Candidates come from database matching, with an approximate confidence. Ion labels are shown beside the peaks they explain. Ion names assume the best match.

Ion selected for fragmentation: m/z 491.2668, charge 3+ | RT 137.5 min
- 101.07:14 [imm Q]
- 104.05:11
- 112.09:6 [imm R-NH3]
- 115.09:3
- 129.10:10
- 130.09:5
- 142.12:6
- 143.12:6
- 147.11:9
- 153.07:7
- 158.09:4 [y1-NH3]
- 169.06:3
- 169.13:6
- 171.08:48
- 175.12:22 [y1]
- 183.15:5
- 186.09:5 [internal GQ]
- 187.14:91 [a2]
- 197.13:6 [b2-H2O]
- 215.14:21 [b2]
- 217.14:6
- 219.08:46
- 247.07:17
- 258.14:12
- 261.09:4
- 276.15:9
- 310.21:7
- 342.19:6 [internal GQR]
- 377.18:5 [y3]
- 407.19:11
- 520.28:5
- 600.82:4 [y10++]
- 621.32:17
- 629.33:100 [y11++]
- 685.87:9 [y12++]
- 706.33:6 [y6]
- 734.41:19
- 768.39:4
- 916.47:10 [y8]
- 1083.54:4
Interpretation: TLGQRPISEISDR
P(correct): 0.99
Other contenders: none close
Modified residues: none
Formula: C61H106N20O22
Source protein: Bm8157, isoform d (Bm8157, A0A1P6CDW2)
Protein positions: 428-440
Observed mass: 1470.779 Da
Residues whose order the peaks leave open: Q4-R5, P6-I7, S8-I10, S11-D12
Likely also present: DMLTLMEK, charge 2, m/z 490.74; its peaks: y1 147.11, b2 247.07, y2 276.15, y3 407.19, y4 520.28, y5 621.32, y6 734.41

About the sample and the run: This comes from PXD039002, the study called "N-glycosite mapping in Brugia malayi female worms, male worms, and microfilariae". Taxonomy: Brugia malayi. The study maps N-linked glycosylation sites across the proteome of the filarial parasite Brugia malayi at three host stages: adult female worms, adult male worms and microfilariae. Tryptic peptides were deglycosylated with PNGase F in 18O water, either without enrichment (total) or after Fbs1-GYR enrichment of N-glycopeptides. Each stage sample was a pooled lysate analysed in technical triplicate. Peptides were produced with trypsin as the protease. Recorded on Q Exactive.